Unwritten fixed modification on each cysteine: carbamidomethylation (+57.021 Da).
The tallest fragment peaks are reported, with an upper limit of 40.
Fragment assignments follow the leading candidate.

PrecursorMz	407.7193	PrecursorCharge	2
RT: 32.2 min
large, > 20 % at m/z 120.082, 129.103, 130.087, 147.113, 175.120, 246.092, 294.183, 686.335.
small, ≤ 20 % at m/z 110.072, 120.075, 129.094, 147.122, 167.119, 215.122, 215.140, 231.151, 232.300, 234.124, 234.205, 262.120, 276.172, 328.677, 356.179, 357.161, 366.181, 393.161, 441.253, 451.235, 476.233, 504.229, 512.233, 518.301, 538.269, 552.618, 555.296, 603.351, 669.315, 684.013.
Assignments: 147.113: y1 | 294.183: y2 | 441.253: y3 | 555.296: y4 | 686.335: y5 | 129.103: y1-H2O | 130.087: y1-NH3 | 276.172: y2-H2O | 538.269: y4-NH3 | 669.315: y5-NH3 | 356.179: b3-H2O | 357.161: b3-NH3 | 504.229: b4-NH3 | 234.124: int NF-CO | 246.092: int MN | 262.120: int NF | 393.161: int MNF | 120.082: F immonium
First choice: KMNFFK, probability 0.99
Molecular formula: C39H59N9O8S | Calculated mass: 813.4207 Da | Mass error: +4.1 ppm | Backbone bonds with an ion: 5 of 5 | Neutral mass: 813.424 Da

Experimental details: The sample was taken from Homo sapiens. Enzyme used for proteolysis: trypsin. The fragmentation method was HCD.